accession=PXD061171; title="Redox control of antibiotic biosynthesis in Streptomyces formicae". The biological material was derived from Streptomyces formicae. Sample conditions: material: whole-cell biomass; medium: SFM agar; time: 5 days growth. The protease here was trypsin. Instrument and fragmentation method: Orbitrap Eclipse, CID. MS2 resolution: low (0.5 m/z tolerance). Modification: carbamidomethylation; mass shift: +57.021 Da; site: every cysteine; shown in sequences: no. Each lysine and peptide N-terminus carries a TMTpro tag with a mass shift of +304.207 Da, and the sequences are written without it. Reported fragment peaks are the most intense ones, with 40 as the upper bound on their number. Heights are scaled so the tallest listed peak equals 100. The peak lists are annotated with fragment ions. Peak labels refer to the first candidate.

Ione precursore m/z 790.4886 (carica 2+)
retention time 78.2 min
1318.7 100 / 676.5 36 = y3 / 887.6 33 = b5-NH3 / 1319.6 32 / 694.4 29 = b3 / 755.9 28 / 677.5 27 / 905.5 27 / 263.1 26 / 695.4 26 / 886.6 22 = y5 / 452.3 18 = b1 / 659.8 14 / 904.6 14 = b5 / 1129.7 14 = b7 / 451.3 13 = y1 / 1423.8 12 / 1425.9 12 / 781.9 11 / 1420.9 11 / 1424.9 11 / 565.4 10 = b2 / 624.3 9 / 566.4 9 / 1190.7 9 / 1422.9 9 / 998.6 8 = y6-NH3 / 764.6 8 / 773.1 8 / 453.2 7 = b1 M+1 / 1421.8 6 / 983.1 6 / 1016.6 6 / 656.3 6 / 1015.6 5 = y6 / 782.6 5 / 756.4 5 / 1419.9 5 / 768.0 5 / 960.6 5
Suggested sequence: FIEPLPQK
Conf.: very high
Alternative assignments: none
Mods: only the fixed ones
Precursor error: -0.3 ppm
Intensity explained: 32%
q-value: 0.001
Protein match: phosphoserine phosphatase (KY5_1404c, A0A291Q491)
Cleavage: one end was not made by the enzyme
Order taken from the database: P4-L5, P6-Q7